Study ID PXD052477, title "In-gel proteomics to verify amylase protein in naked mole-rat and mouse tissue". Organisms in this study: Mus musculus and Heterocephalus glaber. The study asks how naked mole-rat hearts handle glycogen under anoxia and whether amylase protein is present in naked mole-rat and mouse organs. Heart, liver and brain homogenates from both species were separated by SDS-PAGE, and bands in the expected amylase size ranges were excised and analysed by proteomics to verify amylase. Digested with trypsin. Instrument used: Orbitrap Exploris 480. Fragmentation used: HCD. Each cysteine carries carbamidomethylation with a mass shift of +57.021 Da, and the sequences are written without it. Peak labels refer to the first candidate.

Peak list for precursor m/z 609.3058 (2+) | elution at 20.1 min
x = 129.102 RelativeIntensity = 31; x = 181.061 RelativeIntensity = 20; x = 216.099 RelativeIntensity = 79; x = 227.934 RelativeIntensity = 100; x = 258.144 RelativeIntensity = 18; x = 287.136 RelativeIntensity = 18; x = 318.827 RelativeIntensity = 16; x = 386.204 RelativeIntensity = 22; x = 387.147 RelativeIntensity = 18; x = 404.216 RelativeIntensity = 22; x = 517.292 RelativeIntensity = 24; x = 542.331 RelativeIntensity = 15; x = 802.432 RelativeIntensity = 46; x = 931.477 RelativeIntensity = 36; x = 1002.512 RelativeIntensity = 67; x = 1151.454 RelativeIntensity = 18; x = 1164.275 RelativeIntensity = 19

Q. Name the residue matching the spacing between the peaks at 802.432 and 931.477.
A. Observed 129.045, residue mass 129.043, matched to glutamate (E).

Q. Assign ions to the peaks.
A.
- y3 +EQK, 404.216
- y7, 802.432
- y8 +E, 931.477
- y9 +A, 1002.512
- b2 +SQ, 216.099
- b3 +A, 287.136
- y1-H2O, 129.102
- y2-NH3, 258.144
- y3-H2O, 386.204

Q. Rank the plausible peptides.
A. SQAEGEVLEQK
Confidence in the match: 99%

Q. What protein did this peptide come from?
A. NADH dehydrogenase [ubiquinone] flavoprotein 3, mitochondrial (GW7_21326, G5B2V2, Heterocephalus glaber), residues 256 to 266; it is shared, with other genes numbering 1.